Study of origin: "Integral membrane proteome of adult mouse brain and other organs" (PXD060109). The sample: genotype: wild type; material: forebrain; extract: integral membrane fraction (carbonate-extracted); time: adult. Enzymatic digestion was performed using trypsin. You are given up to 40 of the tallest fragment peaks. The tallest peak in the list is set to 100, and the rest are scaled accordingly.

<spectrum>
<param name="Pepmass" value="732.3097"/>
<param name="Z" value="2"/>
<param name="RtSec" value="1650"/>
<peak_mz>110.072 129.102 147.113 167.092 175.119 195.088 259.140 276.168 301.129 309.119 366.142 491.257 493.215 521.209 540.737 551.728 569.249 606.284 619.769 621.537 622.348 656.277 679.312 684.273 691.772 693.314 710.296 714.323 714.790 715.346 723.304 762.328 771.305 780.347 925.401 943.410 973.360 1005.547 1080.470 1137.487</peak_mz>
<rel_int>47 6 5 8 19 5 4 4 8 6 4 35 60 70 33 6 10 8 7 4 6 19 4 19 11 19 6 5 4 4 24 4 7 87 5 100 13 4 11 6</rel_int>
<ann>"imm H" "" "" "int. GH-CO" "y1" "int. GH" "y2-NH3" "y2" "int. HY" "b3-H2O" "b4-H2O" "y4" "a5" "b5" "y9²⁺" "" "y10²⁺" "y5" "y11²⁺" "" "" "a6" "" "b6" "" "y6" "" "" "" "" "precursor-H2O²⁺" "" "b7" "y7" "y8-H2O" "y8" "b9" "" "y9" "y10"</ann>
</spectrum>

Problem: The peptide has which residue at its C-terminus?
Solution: Arginine, symbol R.

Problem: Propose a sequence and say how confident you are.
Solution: (pyro)-QNTGHYSSDNTTR
P(correct): 99%

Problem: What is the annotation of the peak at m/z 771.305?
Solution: The ion b7 gives the peak at m/z 771.305; it corresponds to the first 7 residues (QNTGHYS), charge 1+.

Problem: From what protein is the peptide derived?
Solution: Tomoregulin-2 (Tmeff2, Q9QYM9), residues 356 to 368.

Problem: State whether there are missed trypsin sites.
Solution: No site was missed.